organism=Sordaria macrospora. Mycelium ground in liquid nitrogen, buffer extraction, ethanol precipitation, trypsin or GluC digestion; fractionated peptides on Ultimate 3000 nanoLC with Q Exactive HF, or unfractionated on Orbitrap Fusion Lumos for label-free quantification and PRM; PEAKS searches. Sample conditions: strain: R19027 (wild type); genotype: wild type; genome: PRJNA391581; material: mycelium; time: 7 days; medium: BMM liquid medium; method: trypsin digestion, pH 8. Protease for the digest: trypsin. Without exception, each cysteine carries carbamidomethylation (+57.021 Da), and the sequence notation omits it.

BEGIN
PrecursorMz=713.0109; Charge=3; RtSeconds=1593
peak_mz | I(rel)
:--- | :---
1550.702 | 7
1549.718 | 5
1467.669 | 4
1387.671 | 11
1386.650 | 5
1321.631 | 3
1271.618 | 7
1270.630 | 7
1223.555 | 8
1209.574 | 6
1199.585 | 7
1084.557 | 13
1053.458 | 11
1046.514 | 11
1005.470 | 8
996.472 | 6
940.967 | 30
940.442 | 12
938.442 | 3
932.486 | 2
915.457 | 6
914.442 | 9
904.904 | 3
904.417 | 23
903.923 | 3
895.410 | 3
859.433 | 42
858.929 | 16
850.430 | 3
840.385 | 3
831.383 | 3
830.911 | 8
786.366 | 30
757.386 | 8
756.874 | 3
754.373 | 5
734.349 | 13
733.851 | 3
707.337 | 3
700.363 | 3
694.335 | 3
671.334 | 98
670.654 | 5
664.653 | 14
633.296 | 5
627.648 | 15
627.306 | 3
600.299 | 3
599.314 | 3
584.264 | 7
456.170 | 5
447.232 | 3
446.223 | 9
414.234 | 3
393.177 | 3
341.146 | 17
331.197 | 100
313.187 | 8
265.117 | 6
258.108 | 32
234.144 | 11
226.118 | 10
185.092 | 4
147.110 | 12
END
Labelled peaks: [(147.11, "y1"), (234.14, "y2"), (331.20, "y3"), (446.22, "y4"), (671.33, "y6"), (786.37, "y7"), (914.44, "y8"), (1084.56, "y10"), (1199.59, "y11"), (600.30, "y11^2"), (1270.63, "y12"), (756.87, "y14^2"), (858.93, "y16^2"), (258.11, "b3"), (938.44, "b9"), (1053.46, "b10"), (1223.56, "b12"), (733.85, "b14^2"), (903.92, "b17^2"), (313.19, "y3-H2O"), (627.31, "y12-NH3^2"), (850.43, "y16-NH3^2"), (996.47, "y18-NH3^2"), (895.41, "b17-NH3^2"), (707.34, "parent-NH3^3"), (185.09, "PS internal"), (226.12, "PQ internal"), (341.15, "DPQ internal"), (414.23, "DGLK internal"), (447.23, "GFNK internal"), (456.17, "DPQD internal")]
Interpretation: GAEYGFNKADGLKDPQDPSK
Assignment confidence: firm, 99%
Modified residues: none
Theoretical neutral mass: 2136.0124 Da
Cleavages seen: 13 of 19
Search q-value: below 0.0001
Source protein: arginine--tRNA ligase (SMACR_08028, A0A8S8ZRE2)
Neutral mass: 2136.011 Da
Stretches of unproven order: G1-E3, G5-F6, N7-K8, G11-L12, P15-Q16